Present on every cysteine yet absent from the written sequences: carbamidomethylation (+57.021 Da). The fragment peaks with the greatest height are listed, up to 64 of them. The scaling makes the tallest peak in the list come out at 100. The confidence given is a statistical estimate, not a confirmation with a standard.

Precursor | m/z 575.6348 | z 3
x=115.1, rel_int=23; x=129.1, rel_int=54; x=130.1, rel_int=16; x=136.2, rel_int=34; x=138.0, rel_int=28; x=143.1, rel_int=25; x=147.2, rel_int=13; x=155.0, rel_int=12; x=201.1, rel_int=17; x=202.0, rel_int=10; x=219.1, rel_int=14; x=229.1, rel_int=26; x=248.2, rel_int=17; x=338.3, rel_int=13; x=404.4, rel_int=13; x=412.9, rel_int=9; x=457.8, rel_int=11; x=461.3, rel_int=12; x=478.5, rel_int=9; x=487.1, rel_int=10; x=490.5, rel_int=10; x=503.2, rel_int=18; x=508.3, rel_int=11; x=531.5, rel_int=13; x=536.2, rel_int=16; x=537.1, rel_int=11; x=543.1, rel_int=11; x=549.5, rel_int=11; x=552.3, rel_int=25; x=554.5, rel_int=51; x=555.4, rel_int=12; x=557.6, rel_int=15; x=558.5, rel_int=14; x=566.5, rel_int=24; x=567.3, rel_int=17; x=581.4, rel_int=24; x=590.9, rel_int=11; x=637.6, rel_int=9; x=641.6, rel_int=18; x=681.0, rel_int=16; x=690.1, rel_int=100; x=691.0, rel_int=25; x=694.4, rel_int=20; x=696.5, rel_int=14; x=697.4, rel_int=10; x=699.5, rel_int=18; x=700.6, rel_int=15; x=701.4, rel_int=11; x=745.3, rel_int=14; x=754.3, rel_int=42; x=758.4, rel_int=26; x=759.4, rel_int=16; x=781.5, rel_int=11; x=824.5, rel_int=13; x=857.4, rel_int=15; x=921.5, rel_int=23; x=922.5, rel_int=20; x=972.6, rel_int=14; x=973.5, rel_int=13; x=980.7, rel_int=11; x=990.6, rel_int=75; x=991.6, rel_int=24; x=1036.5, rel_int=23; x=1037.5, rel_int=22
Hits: {"AM[+15.9949]KPTAEGVKEYLGSK": "99%"}
PTMs: oxidation on M2 | Bonds covered: 9 of 15 | Protein match: Alkyl hydroperoxide reductase/ Thiol specific antioxidant/ Mal allergen, putative (TGME49_217890, A0A125YNG8) | Taxon: Toxoplasma gondii | Neutral mass: 1723.883 Da
Peak annotations: {"129.1": "y1-H2O", "136.2": "Imm-Y", "147.2": "y1", "201.1": "b2-H2O", "219.1": "b2", "404.4": "y4", "412.9": "y7++", "503.2": "y14+++", "590.9": "y11++", "641.6": "y12++", "690.1": "y13++", "696.5": "y6", "745.3": "b7", "754.3": "y14++", "824.5": "y7", "980.7": "y9"}

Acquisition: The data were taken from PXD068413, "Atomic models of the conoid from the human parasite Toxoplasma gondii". Organism(s): Toxoplasma gondii. Proteolysis was carried out with trypsin. Recorded on Orbitrap Eclipse. MS2 resolution: low (0.5 m/z tolerance).